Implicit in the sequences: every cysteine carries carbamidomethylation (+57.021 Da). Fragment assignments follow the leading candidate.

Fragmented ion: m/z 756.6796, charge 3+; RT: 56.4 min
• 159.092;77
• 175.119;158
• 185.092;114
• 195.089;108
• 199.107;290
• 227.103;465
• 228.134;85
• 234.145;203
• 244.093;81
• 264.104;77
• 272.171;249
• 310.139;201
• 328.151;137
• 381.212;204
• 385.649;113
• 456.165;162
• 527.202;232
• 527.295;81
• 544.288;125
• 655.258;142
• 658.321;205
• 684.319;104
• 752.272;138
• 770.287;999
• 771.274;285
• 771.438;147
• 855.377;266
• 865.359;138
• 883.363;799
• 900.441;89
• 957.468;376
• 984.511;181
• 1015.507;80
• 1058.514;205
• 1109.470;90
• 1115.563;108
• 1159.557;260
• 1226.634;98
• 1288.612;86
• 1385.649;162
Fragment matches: 195.089 [b2+], 199.107 [internal PE-CO], 227.103 [internal PE], 228.134 [internal LN], 234.145 [y2+], 244.093 [internal QD], 264.104 [b5++], 310.139 [internal PET-H2O], 328.151 [internal PET], 381.212 [y3+], 385.649 [b7++], 456.165 [b4+], 527.202 [b5+], 655.258 [b6+], 658.321 [y5+], 684.319 [y12-H2O++], 752.272 [b7-H2O+], 770.287 [b7+], 855.377 [a8+], 865.359 [b8-H2O+], 883.363 [b8+], 900.441 [y7+], 957.468 [y8+], 1058.514 [y9+], 1109.470 [b10+], 1159.557 [y10+], 1288.612 [y11+], 1385.649 [y12+]
Peptide call: HGTCAQDLPETTGELNYFSK
Conf.: 99%
Formula: C97H146N26O35S
Precursor error: +0.2 ppm
Share of listed intensity explained: 79%
Bonds covered: 14 of 19
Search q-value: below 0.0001
Residues whose order the peaks leave open: H1-G2, T3-C4, E14-L15, N16-Y17, S19-K20

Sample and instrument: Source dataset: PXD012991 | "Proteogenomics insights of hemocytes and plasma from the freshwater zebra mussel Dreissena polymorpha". Species of origin: Dreissena polymorpha. Digested with trypsin. What were the spectra measured on? Q Exactive.